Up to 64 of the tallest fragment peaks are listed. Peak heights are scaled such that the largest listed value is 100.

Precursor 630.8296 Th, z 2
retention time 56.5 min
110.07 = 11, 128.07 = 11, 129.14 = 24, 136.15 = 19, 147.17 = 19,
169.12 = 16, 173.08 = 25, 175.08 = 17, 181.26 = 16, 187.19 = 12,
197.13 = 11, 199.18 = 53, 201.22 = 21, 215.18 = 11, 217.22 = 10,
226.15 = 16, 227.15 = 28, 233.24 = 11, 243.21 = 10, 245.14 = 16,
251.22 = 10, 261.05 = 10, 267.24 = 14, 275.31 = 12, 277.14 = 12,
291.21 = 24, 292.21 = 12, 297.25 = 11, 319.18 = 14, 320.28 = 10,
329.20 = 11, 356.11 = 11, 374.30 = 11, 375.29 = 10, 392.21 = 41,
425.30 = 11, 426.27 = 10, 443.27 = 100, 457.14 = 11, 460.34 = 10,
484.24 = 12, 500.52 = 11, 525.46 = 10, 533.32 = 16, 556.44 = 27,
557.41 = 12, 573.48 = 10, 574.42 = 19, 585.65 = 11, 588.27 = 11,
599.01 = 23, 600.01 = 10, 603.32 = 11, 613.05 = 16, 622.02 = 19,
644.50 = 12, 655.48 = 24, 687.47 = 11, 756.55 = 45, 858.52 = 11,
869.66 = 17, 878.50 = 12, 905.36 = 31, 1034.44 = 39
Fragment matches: {"147.17": "y1 +K", "275.31": "y2 +Q", "443.27": "y4 +PA", "556.44": "y5 +L", "655.48": "y6 +V", "756.55": "y7 +T", "869.66": "y8 +L", "573.48": "y10++ +EM(ox)", "245.14": "b2 +DE", "392.21": "b3 +M(ox)", "129.14": "y1-H2O", "425.30": "y4-H2O", "227.15": "b2-H2O", "588.27": "b5-H2O", "687.47": "b6-H2O", "217.22": "a2", "622.02": "precursor-H2O++", "557.41": "y5 M+1"}
Leading candidate: DEM(ox)LTVLPAQK
Match confidence: 99%
Chemical formula: C54H93N13O19S
Calculated monoisotopic mass: 1259.6431 Da
Error: +1.2 ppm
Bonds covered: 9 of 10
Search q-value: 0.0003
Protein: DNA-directed RNA polymerase (SPN3US_0034, G5DEC7)
Position in protein: 155-165
Organism: Salmonella phage
Neutral mass: 1259.645 Da

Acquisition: Sample organism: Salmonella phage SPN3US. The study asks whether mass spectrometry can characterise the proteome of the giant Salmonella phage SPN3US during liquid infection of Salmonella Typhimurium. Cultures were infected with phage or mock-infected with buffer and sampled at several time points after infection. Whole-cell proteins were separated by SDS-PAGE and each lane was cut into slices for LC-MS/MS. Sample details: material: cells; medium: M9CA medium with glucose. The proteins underwent trypsin digestion. The data come from Orbitrap Fusion Lumos. The fragment scans are low resolution (about ±0.5 m/z).